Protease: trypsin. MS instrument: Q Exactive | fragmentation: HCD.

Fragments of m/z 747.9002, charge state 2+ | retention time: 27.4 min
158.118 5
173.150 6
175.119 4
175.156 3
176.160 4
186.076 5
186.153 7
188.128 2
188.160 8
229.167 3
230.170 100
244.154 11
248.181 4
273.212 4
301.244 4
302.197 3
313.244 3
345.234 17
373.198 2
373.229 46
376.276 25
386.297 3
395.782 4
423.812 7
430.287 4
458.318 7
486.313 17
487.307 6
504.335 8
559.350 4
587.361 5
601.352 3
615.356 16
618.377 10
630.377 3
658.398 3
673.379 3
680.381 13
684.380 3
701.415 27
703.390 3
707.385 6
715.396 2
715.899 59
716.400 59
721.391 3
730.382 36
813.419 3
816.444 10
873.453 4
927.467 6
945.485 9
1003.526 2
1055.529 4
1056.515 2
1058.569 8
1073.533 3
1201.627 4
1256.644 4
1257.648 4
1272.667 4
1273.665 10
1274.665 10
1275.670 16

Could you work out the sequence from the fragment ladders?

The precursor has m/z 747.9002 and charge 2+, which gives a neutral mass of 1493.786 Da.

From a start of water plus a proton (19.018), the y ions read from the C-terminal end:
y1 376.276: +357.258 = K(+229.16)
y2 504.335: +128.059 = Q
y3 618.377: +114.042 = N
Mass difference, last y ion to MH+: 876.42 = a gap, left open

b series, reading in from the N-terminus, initial value a proton (1.007):
b1 373.229: +372.222 = E(+14.02) with the terminal +229.16
b2 486.313: +113.084 = L/I
b3 615.356: +129.043 = E
b4 730.382: +115.026 = D

From b 730.382, y 618.377 and the neutral mass: 147.04 = M(+15.99)

The match is [TMT6plex]-E[Methyl]LEDM[Oxidation]NQK[TMT6plex] (calculated mass 1493.780 Da). The ladders do not distinguish L from I.

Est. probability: 0.90
Assignments: [(230.17, "tag ion"), (345.23, "a1"), (373.23, "b1"), (376.28, "y1"), (458.32, "a2"), (486.31, "b2"), (487.31, "y2-NH3"), (504.34, "y2"), (587.36, "a3"), (601.35, "y3-NH3"), (615.36, "b3"), (618.38, "y3"), (701.42, "y4-CH4SO"), (715.90, "precursor-CH4SO(2+)"), (716.40, "precursor-CH4SO(2+) 13C"), (730.38, "b4"), (813.42, "b5-CH4SO"), (816.44, "y5-CH4SO"), (927.47, "b6-CH4SO"), (945.49, "y6-CH4SO"), (1055.53, "b7-CH4SO"), (1058.57, "y7-CH4SO")]